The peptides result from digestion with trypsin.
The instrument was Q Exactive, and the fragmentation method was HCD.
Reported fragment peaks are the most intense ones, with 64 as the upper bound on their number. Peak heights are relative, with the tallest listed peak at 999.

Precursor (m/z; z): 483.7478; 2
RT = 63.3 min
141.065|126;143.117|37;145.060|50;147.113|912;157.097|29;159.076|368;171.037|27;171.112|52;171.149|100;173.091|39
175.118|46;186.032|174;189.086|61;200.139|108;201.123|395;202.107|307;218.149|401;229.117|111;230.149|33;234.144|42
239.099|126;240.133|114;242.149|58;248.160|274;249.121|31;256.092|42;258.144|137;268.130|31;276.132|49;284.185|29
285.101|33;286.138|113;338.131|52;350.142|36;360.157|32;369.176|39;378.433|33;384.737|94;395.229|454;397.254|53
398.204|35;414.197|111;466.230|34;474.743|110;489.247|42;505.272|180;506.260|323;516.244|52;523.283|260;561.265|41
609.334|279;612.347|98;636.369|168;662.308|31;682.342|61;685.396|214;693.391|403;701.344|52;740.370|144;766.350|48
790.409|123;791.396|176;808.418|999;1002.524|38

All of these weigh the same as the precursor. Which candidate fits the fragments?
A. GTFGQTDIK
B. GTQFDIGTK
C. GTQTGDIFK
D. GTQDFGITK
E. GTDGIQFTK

Choice E, GTDGIQFTK. Matched b and y ions per candidate: 3 for A, 5 for B, 3 for C, 4 for D and 8 for E.

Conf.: 0.99
Peaks accounted for: 141.065 b_2-H2O, 143.117 internal GI-CO, 147.113 y_1, 159.076 b_2, 171.112 internal GI, 230.149 y_2-H2O, 242.149 internal IQ, 248.160 y_2, 249.121 internal FT, 256.092 b_3-H2O, 276.132 internal QF, 286.138 internal DGI, 395.229 y_3, 414.197 internal DGIQ, 474.743 prec-H2O++, 505.272 y_4-H2O, 506.260 y_4-NH3, 523.283 y_4, 636.369 y_5, 693.391 y_6, 790.409 y_7-H2O, 791.396 y_7-NH3, 808.418 y_7